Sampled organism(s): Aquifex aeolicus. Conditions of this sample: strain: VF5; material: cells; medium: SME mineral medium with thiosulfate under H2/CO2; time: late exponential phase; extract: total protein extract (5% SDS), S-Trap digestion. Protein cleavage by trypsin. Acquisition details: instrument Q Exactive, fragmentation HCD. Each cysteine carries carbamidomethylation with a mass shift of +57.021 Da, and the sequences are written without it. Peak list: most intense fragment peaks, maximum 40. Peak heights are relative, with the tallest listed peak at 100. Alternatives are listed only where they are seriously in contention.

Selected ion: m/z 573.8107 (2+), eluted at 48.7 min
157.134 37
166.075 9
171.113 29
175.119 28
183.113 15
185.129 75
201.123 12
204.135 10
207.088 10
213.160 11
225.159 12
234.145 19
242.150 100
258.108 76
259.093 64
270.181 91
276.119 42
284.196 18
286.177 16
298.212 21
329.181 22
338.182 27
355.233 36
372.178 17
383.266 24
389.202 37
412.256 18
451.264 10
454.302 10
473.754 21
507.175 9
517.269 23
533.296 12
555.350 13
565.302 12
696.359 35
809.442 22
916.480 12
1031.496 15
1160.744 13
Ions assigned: y2 = 234.145, y5 = 533.296, y6 = 696.359, y7 = 809.442, y8²⁺ = 473.754, y9²⁺ = 517.269, b2 = 201.123, b3 = 338.182, b4 = 451.264, b2-H2O = 183.113, prec-NH3²⁺ = 565.302
Peptide candidates:
* ISHIYGELSK [confident]
Mods: none
Monoisotopic mass: 1145.6081 Da
Matched intensity: 19%
Bonds covered: 6 of 9
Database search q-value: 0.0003
Organism: Aquifex aeolicus
Neutral mass: 1145.607 Da